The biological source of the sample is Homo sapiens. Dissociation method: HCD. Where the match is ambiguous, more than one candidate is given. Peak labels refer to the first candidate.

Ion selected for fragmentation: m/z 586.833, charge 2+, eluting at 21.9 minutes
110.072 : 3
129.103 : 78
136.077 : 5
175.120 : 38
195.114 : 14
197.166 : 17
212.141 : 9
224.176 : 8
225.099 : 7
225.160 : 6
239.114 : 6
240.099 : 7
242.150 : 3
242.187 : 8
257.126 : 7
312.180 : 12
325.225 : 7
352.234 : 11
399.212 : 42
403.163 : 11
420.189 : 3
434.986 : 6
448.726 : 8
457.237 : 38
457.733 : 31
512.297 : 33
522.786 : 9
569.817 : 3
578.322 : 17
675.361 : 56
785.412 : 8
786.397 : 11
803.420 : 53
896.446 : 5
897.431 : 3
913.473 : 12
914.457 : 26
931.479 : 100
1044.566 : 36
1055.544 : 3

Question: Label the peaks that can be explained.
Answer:
- y1, 175.12
- y2, 312.18
- y3, 399.21
- y4, 512.30
- y5, 675.36
- y6, 803.42
- y7, 931.48
- y8, 1044.57
- y8^2+, 522.79
- b2, 242.19
- y6-H2O, 785.41
- y6-NH3, 786.40
- y7-H2O, 913.47
- y7-NH3, 914.46
- y7-H2O^2+, 457.24
- y7-NH3^2+, 457.73
- b2-H2O, 224.18
- b2-NH3, 225.16
- b3-H2O, 352.23
- p-NH3^2+, 578.32
- int. SH, 225.10
- int. IQ, 242.15
- int. QQ, 257.13
- int. QQY, 420.19
- imm H, 110.07
- imm Y, 136.08

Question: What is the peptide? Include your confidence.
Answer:
- KIQQYISHR	very strong, 99%

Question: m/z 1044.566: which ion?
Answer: m/z 1044.566 is assigned as y8, that is, the last 8 residues (IQQYISHR), charge 1+.